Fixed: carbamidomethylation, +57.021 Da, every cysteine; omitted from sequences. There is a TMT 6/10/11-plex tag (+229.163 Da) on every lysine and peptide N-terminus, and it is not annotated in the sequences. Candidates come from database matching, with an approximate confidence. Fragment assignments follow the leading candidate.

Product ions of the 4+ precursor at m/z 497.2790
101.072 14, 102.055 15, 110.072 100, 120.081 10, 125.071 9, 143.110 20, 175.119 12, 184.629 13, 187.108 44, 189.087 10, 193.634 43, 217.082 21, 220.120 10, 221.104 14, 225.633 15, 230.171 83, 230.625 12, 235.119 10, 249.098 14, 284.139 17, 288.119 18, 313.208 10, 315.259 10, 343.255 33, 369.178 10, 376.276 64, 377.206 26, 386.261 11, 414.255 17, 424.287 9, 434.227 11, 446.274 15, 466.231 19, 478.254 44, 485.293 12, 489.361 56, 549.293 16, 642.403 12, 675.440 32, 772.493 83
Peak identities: 376.276 = y1 +K, 489.361 = y2 +L, 675.440 = y3 +W, 772.493 = y4 +P, 377.206 = b1 +M(+15.99), 478.254 = b2 +T, 549.293 = b3 +A, 414.255 = b2-CH4SO, 485.293 = b3-CH4SO, 189.087 = internal SE-CO, 217.082 = internal SE, 235.119 = internal HP, 284.139 = internal PW, 288.119 = internal ASE, 101.072 = Q immonium, 102.055 = E immonium, 110.072 = H immonium, 230.171 = tag ion
Proposed peptide: M(+15.99)TASEALQHPWLK, 0.99
Modified residues: oxidation on M1
Share of listed intensity explained: 64%
Organism: Mus musculus
Residues whose order the peaks leave open: S4-H9

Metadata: The sample derives from Mus musculus. Experimental condition: material: skeletal muscle. Peptides were generated by digestion with trypsin. Spectrometer: Q Exactive HF.